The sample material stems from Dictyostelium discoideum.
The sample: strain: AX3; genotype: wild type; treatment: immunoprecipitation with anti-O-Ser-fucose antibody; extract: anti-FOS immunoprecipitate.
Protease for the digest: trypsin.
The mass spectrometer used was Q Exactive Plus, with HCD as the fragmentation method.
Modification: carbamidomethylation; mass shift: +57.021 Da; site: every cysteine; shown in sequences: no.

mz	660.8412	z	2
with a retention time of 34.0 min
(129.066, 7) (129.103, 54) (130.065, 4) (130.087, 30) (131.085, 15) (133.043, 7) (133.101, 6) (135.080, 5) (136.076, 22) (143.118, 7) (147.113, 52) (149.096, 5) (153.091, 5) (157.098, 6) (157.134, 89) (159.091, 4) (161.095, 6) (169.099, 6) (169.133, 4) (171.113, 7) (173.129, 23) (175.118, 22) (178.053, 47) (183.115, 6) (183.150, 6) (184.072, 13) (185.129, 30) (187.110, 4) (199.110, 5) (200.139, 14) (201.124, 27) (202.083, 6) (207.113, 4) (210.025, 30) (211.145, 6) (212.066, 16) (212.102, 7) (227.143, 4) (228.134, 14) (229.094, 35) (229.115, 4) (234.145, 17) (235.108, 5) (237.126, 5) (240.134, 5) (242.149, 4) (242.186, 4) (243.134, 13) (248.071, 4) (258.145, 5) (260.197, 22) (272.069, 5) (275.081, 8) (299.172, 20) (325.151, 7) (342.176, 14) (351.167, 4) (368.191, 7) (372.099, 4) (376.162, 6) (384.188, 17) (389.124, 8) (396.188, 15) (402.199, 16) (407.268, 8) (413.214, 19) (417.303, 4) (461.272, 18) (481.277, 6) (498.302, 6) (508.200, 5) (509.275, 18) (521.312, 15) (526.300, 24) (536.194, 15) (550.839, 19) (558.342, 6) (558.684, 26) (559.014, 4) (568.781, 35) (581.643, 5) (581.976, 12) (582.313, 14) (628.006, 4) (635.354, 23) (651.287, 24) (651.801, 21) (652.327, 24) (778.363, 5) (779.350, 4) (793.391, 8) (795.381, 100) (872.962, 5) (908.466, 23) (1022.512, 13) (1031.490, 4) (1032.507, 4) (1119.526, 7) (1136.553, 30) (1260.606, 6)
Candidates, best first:
1) AINNICNNFLK, probability 0.99
Modifications: only the fixed ones
Molecular formula: C57H93N17O17S
Calculated monoisotopic mass: 1319.6656 Da
Bonds covered: 9 of 10
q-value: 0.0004
From protein: Calcium-binding protein A (cbpA, P42529)
Protein positions: 80-90
Observed mass: 1319.668 Da
Order not fixed by the main ion series: A1-I2
Fragment annotation: y6 at 795.381 | a2 at 157.134 | y1-H2O at 129.103 | y1 at 147.113 | int. NN at 229.094 | y9^2 at 568.781 | y9 at 1136.553 | y1-NH3 at 130.087 | b2 at 185.129 | b5 at 526.300 | parent-NH3^2 at 652.327 | y7 at 908.466 | y5 at 635.354 | y2 at 260.197 | b3 at 299.172 | b4 at 413.214 | b5-NH3 at 509.275 | b4-NH3 at 396.188 | int. CNNF at 536.194 | y4 at 521.312 | int. IN-CO at 200.139 | int. INN at 342.176 | int. IN at 228.134 | y8 at 1022.512 | int. CNN at 389.124 | y3 at 407.268 | int. CN at 275.081 | y9-NH3 at 1119.526 | imm C(cam) at 133.043 | a5 at 498.302 | int. NNF at 376.162 | y6-NH3 at 778.363 | y2-H2O at 242.186